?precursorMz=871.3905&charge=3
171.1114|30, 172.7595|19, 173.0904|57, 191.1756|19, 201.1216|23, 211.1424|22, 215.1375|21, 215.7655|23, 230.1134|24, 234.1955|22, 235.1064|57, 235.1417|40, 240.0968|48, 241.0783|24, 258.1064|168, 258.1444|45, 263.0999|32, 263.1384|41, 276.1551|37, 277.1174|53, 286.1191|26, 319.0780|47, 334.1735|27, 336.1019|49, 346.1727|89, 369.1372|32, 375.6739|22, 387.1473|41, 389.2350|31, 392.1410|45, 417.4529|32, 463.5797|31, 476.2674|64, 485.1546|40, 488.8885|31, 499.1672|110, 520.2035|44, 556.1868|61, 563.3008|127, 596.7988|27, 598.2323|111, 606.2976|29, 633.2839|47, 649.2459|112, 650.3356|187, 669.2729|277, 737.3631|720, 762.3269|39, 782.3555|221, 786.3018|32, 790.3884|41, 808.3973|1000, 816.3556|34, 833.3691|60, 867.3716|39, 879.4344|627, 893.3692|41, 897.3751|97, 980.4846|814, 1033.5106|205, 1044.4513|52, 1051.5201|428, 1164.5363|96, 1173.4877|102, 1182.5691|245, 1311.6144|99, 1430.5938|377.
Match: LC[+119.0041]YVALDFEQEMATAASSSSLEK
Certainty: 0.40
Alternative assignments: other (0.60)
Observed mass: 2611.150 Da
Ions assigned: 276.16: y2; 389.24: y3; 476.27: y4; 563.30: y5; 650.34: y6; 737.36: y7; 808.40: y8; 879.43: y9; 980.48: y10; 1051.52: y11; 1182.57: y12; 1311.61: y13; 336.10: b2; 499.17: b3; 598.23: b4; 669.27: b5; 782.36: b6; 897.38: b7; 1044.45: b8; 1173.49: b9; 1430.59: b11; 258.14: y2-H2O; 790.39: y8-H2O; 1033.51: y11-H2O; 1164.54: y12-H2O; 171.11: int VA; 173.09: int AT; 201.12: int SL; 230.11: int AAS; 235.11: int DF-CO; 235.14: int YV-CO; 240.10: int EQ-H2O; 258.11: int EQ; 263.10: int DF; 263.14: int YV; 277.12: int FE; 334.17: int YVA; 369.14: int EQE-H2O; 387.15: int EQE; 392.14: int DFE; 520.20: int DFEQ; 556.19: int C[+119.0041]YVA

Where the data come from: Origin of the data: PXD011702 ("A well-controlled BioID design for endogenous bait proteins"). The biological source of the sample is Homo sapiens. Sample conditions: strain: HCT116; material: cells; treatment: doxorubicin and biotin; dose: doxorubicin 1 µM; biotin 50 µM; time: 24 h; medium: McCoy's 5A with dialyzed FBS; extract: streptavidin enrichment of biotinylated proteins. The proteins were cleaved with trypsin. What were the spectra measured on? Q Exactive. Multiply charged fragments may be listed at their singly charged m/z, since the data were charge-deconvoluted.